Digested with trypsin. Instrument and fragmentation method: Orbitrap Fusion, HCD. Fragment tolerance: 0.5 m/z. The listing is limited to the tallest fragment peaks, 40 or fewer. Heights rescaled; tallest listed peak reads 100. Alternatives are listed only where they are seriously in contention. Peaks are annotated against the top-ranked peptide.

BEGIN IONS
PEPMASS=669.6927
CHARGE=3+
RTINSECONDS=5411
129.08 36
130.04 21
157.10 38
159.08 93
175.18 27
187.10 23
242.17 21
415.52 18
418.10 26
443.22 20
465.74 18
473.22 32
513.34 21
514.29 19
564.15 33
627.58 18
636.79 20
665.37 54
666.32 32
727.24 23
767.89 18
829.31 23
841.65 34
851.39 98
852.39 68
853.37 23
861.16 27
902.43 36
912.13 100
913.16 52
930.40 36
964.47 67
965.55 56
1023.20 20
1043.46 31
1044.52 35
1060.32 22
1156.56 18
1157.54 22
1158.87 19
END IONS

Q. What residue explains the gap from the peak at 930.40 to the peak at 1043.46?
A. Observed 113.06, residue mass 113.08, matched to leucine or isoleucine (L/I).

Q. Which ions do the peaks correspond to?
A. 175.18 y1+, 564.15 y4+, 665.37 y5+, 851.39 y6+, 964.47 y7+, 187.10 b2+, 829.31 b8+, 415.52 b8++, 930.40 b9+, 465.74 b9++, 1043.46 b10+, 1156.56 b11+, 157.10 y1-H2O+, 418.10 y3-NH3+, 513.34 b10-H2O++, 159.08 immonium W, 852.39 y6+ isotope

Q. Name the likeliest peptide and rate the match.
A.
1. SVTDRAAQTLLWTELFR, probability 99%

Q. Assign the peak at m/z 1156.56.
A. The identity of the m/z 1156.56 peak is b11+: the first 11 residues (SVTDRAAQTLL), charge 1+.

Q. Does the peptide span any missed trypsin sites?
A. After R5; 1 in total.

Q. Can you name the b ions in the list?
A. b2, b8, b9, b10 and b11.